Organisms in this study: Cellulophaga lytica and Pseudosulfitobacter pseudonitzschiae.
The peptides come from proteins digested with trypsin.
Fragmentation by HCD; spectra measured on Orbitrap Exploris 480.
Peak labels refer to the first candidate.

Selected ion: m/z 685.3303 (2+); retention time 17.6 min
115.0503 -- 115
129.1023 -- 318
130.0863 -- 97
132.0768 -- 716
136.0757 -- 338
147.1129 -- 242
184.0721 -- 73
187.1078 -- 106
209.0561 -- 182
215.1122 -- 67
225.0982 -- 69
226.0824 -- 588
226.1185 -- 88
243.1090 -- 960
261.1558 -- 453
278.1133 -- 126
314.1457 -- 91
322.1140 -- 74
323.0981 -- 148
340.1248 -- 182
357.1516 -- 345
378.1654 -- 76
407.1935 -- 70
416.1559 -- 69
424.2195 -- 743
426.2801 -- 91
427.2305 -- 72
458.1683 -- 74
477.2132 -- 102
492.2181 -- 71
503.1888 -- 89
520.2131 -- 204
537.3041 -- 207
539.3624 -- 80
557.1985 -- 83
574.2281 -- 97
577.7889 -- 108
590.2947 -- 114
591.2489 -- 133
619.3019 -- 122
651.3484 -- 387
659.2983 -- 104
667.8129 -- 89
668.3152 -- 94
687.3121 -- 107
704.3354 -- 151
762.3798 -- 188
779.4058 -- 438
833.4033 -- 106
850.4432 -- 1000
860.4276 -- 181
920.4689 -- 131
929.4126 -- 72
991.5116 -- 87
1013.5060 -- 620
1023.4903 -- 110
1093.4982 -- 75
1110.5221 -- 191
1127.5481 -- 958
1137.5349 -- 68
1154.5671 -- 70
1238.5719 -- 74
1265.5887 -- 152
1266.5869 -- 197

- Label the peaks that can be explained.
  850.4432: y7; 243.1090: b2; 1127.5481: y9; 424.2195: y3; 1013.5060: y8; 226.0824: b2-NH3; 261.1558: y2; 779.4058: y6; 651.3484: y5; 357.1516: b3; 136.0757: imm Y; 129.1023: y1-H2O; 147.1129: y1; 537.3041: y4; 520.2131: b4; 1110.5221: y9-NH3; 762.3798: y6-NH3; 340.1248: b3-NH3; 591.2489: b5; 278.1133: int NY; 477.2132: int QNYA; 130.0863: y1-NH3; 574.2281: b5-NH3; 314.1457: int AQN; 503.1888: b4-NH3; 1238.5719: y10-NH3; 929.4126: b8-NH3; 427.2305: int AQNI; 492.2181: a4; 407.1935: y3-NH3; 225.0982: b2-H2O; 215.1122: a2

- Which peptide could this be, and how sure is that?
  NQNYAQNIYNK (0.99)

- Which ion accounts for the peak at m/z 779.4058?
  m/z 779.4058 is due to y6, that is, the last 6 residues (QNIYNK), charge 1+.

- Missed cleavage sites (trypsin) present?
  Count: 0.